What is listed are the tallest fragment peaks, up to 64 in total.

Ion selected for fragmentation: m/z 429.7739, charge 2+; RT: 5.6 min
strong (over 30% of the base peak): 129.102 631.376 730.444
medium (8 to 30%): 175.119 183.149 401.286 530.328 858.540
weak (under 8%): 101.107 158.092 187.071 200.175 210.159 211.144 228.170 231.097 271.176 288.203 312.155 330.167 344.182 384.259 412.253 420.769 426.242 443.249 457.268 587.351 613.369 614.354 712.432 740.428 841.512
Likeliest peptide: KVTELLR, probability 0.80; alternatively KVTEILR, probability 0.20
Ion assignments for the first candidate: 175.12 y1, 288.20 y2, 401.29 y3, 530.33 y4, 631.38 y5, 730.44 y6, 228.17 b2, 158.09 y1-NH3, 271.18 y2-NH3, 384.26 y3-NH3, 613.37 y5-H2O, 614.35 y5-NH3, 712.43 y6-H2O, 210.16 b2-H2O, 211.14 b2-NH3, 101.11 a1, 200.18 a2, 420.77 prec-H2O^2, 858.54 prec, 231.10 internal TE, 312.16 internal VTE-H2O, 330.17 internal VTE, 344.18 internal TEL, 443.25 internal VTEL, 457.27 internal TELL

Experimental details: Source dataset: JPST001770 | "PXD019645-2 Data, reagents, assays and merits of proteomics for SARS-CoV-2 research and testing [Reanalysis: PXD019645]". Cell line proteomes, deep-scale with peptide fractionation; LC-MS/MS on an Orbitrap Fusion Lumos; reanalysed with MaxQuant. enzyme=trypsin. Measurements were performed with Orbitrap Fusion Lumos as the instrument.